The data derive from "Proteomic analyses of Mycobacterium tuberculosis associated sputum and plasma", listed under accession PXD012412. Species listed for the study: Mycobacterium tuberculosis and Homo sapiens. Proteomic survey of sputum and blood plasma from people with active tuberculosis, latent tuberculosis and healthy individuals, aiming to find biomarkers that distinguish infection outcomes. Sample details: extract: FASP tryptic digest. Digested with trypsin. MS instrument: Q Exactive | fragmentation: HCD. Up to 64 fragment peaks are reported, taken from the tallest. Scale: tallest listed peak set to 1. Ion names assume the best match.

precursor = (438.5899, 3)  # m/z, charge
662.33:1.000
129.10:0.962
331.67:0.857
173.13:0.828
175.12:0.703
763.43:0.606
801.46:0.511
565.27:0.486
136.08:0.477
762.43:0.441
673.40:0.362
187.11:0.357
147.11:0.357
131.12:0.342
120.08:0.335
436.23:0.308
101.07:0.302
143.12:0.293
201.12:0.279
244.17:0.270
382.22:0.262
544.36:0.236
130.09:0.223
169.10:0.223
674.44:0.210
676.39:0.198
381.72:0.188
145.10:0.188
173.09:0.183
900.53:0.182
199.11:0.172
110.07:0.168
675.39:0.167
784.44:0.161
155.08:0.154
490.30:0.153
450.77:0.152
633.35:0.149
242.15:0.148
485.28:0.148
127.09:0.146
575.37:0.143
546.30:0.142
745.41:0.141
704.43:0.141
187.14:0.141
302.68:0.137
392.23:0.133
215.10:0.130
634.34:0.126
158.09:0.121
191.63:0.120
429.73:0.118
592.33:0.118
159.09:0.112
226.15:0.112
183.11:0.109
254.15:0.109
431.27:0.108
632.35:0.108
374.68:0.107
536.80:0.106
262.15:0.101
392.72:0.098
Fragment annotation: 175.12 [y1], 801.46 [y6], 673.40 [y5], 101.07 [Q immonium], 544.36 [y4], 900.53 [y7], 784.44 [y6-NH3], 450.77 [y7 2+], 242.15 [b2], 392.23 [y6-H2O 2+], 158.09 [y1-NH3], 592.33 [y10-NH3 2+], 431.27 [y3], 392.72 [y6-NH3 2+]
Ranked matches:
- LQATVQELQKR (confidence 99%)
Chemical formula: C56H100N18O18
Calculated monoisotopic mass: 1312.7463 Da
Error: +1.2 ppm
Bond coverage: 7 of 10
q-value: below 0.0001
Protein match: Coronin-1A (CORO1A, P31146)
Position in protein: 440-450
Neutral mass: 1312.748 Da
Residues whose order the peaks leave open: L1-Q2, A3-T4, Q9-K10